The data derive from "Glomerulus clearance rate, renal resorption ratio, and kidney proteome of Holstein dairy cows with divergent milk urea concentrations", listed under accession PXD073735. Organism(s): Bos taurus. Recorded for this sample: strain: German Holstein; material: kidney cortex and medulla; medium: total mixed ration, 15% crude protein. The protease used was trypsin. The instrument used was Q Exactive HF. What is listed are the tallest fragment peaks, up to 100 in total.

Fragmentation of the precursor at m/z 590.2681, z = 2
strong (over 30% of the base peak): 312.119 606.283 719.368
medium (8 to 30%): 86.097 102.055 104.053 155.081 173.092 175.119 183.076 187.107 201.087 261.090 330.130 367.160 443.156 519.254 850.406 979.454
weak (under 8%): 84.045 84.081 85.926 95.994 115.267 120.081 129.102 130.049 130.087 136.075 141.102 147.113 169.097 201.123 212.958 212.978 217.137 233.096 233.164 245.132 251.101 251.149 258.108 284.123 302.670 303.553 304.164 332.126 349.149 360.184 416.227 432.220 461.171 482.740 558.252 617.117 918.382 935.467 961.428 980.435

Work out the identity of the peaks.
mz,ion
84.045,Imm-E-H2O
86.097,Imm-L/I
102.055,a1
104.053,Imm-M
173.092,a2
175.119,y1
183.076,b2-H2O
201.087,b2
201.123,LS internal
217.137,ML-CO internal
233.096,EM-CO internal
245.132,ML internal
258.108,QE internal
261.090,EM internal
304.164,y2
312.119,b3-H2O
330.130,b3
332.126,AEM internal
360.184,y6^2+
432.220,y3
443.156,b4-H2O
461.171,b4
519.254,y4
606.283,y5
719.368,y6
850.406,y7
961.428,y8-H2O
979.454,y8

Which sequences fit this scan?
EAEMLSSQER (0.99)

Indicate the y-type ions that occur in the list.
y1, y2, y3, y4, y5, y6, y7 and y8.

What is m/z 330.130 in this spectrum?
The ion at m/z 330.130 is b3, corresponding to the first 3 residues (EAE), charge 1+.

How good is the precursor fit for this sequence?
By calculation the m/z is 590.2692, which means an error of -1.8 ppm.

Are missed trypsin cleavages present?
No missed cleavages.